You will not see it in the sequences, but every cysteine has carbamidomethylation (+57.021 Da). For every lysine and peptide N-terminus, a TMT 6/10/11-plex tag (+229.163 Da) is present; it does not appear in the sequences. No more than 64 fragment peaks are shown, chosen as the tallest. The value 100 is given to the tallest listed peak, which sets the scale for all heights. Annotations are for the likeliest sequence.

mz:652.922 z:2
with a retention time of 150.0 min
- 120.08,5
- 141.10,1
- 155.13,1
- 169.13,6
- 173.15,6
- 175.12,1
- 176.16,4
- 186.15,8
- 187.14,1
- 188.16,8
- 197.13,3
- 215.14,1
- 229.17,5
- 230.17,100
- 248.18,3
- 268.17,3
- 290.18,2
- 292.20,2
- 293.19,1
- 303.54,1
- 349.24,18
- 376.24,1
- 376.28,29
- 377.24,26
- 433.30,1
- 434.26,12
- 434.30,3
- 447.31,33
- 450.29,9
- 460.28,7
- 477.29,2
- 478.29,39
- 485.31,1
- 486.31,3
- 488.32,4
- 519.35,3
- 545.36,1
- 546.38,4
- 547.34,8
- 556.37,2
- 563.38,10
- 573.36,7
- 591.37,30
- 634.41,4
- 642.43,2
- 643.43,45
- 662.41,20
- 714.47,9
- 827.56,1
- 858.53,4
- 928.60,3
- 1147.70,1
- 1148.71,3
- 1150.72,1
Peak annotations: 376.28 is y1+ | 447.31 is y2+ | 546.38 is y3+ | 643.43 is y4+ | 714.47 is y5+ | 827.56 is y6+ | 928.60 is y7+ | 377.24 is b1+ | 478.29 is b2+ | 591.37 is b3+ | 662.41 is b4+ | 858.53 is b6+ | 460.28 is b2-H2O+ | 573.36 is b3-H2O+ | 349.24 is a1+ | 450.29 is a2+ | 563.38 is a3+ | 634.41 is a4+ | 169.13 is internal-PV-CO | 187.14 is internal-TL-CO | 197.13 is internal-PV | 215.14 is internal-TL | 268.17 is internal-APV | 120.08 is immonium F | 230.17 is whole tag
Assignment: FTLAPVAK
Probability correct: 99%
Modified residues: only the fixed ones; Matched intensity: 81%; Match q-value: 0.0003; Stretches of unproven order: none

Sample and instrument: Source species: Emiliania huxleyi. The protease used was trypsin. How were the spectra acquired? On Q Exactive HF, using HCD.